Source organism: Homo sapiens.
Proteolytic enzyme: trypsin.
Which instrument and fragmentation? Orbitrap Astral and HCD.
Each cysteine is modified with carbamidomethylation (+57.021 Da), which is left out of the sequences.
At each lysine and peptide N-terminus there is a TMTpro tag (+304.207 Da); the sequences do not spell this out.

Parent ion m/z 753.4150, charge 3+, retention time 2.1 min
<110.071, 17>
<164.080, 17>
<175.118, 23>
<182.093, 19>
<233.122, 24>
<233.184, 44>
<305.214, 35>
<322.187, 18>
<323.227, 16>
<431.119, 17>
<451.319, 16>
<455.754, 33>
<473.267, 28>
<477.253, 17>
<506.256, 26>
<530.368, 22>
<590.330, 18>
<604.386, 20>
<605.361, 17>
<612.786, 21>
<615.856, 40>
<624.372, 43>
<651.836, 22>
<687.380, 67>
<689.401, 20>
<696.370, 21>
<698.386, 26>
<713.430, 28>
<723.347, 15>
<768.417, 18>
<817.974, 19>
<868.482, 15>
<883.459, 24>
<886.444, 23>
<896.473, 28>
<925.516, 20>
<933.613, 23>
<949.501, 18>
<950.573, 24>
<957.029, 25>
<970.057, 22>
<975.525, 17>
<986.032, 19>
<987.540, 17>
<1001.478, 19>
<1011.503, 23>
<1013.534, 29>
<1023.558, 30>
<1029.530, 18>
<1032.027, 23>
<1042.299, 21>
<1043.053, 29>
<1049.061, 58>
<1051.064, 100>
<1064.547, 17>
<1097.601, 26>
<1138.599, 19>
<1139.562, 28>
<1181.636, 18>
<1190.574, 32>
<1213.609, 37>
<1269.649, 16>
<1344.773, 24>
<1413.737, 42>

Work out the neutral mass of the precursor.
From (m/z − 1.00728) × 3 we get 2257.223 Da.

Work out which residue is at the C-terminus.
That is arginine (R).

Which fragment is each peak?
175.118,y1
305.214,tag ion
590.330,y6
605.361,b3
615.856,y9-NH3²⁺
624.372,y9²⁺
687.380,y7
768.417,b4
868.482,a5
896.473,b5
986.032,b13²⁺
1011.503,b6
1139.562,b7
1344.773,y10-H2O

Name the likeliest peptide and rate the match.
TQAYQDQKPGTSGLR 0.99

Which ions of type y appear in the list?
y1, y6, y7 and y9.